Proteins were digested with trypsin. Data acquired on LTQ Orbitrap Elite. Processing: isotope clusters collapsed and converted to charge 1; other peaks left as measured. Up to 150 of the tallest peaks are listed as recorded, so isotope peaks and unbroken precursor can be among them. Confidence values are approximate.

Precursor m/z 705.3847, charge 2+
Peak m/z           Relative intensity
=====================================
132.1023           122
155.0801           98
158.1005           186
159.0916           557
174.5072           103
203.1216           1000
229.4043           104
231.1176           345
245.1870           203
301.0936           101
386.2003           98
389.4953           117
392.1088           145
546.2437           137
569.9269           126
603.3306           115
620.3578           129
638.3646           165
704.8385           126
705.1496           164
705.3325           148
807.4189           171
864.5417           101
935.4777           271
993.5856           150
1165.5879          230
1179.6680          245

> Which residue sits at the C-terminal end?
Leucine or isoleucine (L/I)

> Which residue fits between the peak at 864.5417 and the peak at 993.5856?
Gap: 129.0439 | Match: glutamate (E) | Residue mass: 129.0426

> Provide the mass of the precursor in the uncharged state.
The m/z less the proton mass (1.00728), all multiplied by 2, is 1408.755 Da.

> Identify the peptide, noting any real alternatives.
{"MVWEILHQQLL": "confident"}

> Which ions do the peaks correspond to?
132.1023 -> y1; 159.0916 -> immonium W; 203.1216 -> a2; 231.1176 -> b2; 245.1870 -> y2; 546.2437 -> b4; 638.3646 -> y5; 864.5417 -> y7; 993.5856 -> y8; 1165.5879 -> b9; 1179.6680 -> y9

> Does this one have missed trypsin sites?
No missed cleavages.

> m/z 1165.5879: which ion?
At m/z 1165.5879 the ion is b9, which denotes the first 9 residues (MVWEILHQQ), charge 1+.

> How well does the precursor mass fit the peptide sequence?
Taking 705.3841 as the calculated m/z, the error equals +0.8 ppm.